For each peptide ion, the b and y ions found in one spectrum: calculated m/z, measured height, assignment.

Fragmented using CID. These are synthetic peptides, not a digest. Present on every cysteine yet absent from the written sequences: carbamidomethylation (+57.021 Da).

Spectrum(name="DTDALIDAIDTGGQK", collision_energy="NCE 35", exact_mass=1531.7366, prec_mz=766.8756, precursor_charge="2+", peaks={217.082: (20, "b_2"), 275.171: (10, "y_2"), 332.109: (80, "b_3"), 359.690: (70, "y_7^2"), 389.214: (120, "y_4"), 403.146: (150, "b_4"), 452.722: (20, "y_9^2"), 490.262: (180, "y_5"), 509.264: (10, "y_10^2"), 516.230: (420, "b_5"), 565.806: (30, "y_11^2"), 601.325: (80, "y_12^2"), 605.289: (650, "y_6"), 629.314: (470, "b_6"), 658.838: (40, "y_13^2"), 709.362: (60, "y_14^2"), 718.373: (350, "y_7"), 744.341: (340, "b_7"), 789.410: (210, "y_8"), 815.378: (300, "b_8"), 904.437: (1000, "y_9"), 928.462: (510, "b_9"), 1017.521: (600, "y_10"), 1043.489: (130, "b_10"), 1130.605: (150, "y_11"), 1144.537: (130, "b_11"), 1201.558: (80, "b_12"), 1316.669: (20, "y_13"), 1386.638: (100, "b_14")})

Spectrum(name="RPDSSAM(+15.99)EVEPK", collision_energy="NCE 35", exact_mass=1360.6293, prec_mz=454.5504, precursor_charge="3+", peaks={147.113: (19, "y_1"), 244.166: (463, "y_2"), 254.161: (74, "b_2"), 301.163: (19, "y_5^2"), 307.648: (185, "b_6^2"), 369.188: (56, "b_3"), 373.208: (444, "y_3"), 374.681: (889, "y_6^2"), 381.166: (1000, "b_7^2"), 410.199: (259, "y_7^2"), 445.687: (704, "b_8^2"), 472.277: (463, "y_4"), 495.221: (704, "b_9^2"), 543.252: (185, "b_5"), 554.745: (37, "y_10^2"), 559.743: (759, "b_10^2"), 601.319: (796, "y_5"), 603.271: (37, "y_11^2"), 608.269: (37, "b_11^2"), 614.289: (741, "b_6"), 748.355: (444, "y_6"), 761.325: (56, "b_7"), 819.392: (19, "y_7"), 890.367: (37, "b_8")})

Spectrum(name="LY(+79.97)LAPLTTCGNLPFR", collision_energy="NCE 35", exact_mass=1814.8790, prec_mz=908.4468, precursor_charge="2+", peaks={357.121: (150, "b_2"), 419.240: (190, "y_3"), 470.205: (200, "b_3"), 482.737: (10, "y_8^2"), 532.324: (50, "y_4"), 533.261: (30, "y_9^2"), 541.242: (350, "b_4"), 589.803: (10, "y_10^2"), 638.295: (80, "b_5"), 646.367: (60, "y_5"), 673.848: (50, "y_12^2"), 703.389: (70, "y_6"), 730.390: (40, "y_13^2"), 751.379: (120, "b_6"), 851.905: (40, "y_14^2"), 852.427: (110, "b_7"), 863.419: (160, "y_7"), 953.474: (40, "b_8"), 964.467: (140, "y_8"), 1065.515: (230, "y_9"), 1113.505: (20, "b_9"), 1170.526: (20, "b_10"), 1178.599: (40, "y_10"), 1275.651: (1000, "y_11"), 1284.569: (20, "b_11"), 1346.688: (110, "y_12"), 1397.653: (180, "b_12"), 1459.773: (50, "y_13"), 1641.775: (30, "b_14")})

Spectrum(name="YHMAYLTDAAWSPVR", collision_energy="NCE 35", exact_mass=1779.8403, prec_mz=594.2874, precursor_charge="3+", peaks={274.187: (20, "y_2"), 301.130: (20, "b_2"), 322.679: (150, "y_5^2"), 358.198: (50, "y_6^2"), 371.240: (350, "y_3"), 393.716: (30, "y_7^2"), 432.170: (30, "b_3"), 440.705: (30, "b_7^2"), 451.230: (30, "y_8^2"), 458.272: (770, "y_4"), 498.218: (70, "b_8^2"), 501.754: (30, "y_9^2"), 503.207: (20, "b_4"), 533.737: (580, "b_9^2"), 569.255: (750, "b_10^2"), 639.828: (70, "y_11^2"), 644.352: (1000, "y_5"), 662.295: (430, "b_11^2"), 666.270: (20, "b_5"), 705.811: (210, "b_12^2"), 715.389: (240, "y_6"), 740.866: (20, "y_13^2"), 754.337: (10, "b_13^2"), 779.354: (50, "b_6"), 786.426: (40, "y_7"), 803.872: (90, "b_14^2"), 880.402: (40, "b_7"), 901.453: (30, "y_8"), 995.429: (50, "b_8"), 1066.466: (60, "b_9"), 1137.503: (120, "b_10")})